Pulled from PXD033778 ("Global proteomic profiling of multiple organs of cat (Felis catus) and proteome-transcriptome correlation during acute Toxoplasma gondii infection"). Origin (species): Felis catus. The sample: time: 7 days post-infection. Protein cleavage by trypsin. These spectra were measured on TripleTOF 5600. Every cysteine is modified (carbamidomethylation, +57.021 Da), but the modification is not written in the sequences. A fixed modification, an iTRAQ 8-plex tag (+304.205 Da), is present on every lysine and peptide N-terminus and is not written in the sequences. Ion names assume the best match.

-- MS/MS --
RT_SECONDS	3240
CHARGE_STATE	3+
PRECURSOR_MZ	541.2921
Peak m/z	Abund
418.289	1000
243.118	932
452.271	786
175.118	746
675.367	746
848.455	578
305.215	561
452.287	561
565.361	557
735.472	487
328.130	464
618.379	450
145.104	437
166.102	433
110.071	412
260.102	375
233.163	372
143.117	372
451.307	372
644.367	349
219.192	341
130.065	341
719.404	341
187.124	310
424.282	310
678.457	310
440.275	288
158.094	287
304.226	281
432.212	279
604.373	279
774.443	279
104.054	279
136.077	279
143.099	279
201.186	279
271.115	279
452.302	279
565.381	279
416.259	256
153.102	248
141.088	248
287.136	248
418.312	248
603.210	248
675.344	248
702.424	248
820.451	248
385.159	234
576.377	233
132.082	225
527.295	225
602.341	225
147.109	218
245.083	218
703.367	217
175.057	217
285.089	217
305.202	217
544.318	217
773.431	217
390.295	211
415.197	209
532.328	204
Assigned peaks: {"imm M": 104.054, "y1-17": 158.094, "y1": 175.118, "a1": 390.295, "y4": 416.259, "b1": 418.289, "y5-17": 527.295, "y5": 544.318, "a2": 576.377, "b2": 604.373, "y6": 675.367, "b3": 719.404, "y7": 774.443, "a4": 820.451, "b4": 848.455}
Possible peptides: {"LWDEVMQAVAR": "99%"}
PTMs: only the fixed ones
Molecular formula: C65[13C]7H116N19[15N]O20S
Share of listed intensity explained: 27%
Cleavages seen: 8 of 10
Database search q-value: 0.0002
Protein: Peptidase M60 domain-containing protein (TCAF1, A0ABI7YEQ8)
Protein positions: 793-803
Taxon: Felis catus
Neutral mass: 1620.854 Da
Order not shown by the fragments: A8-A10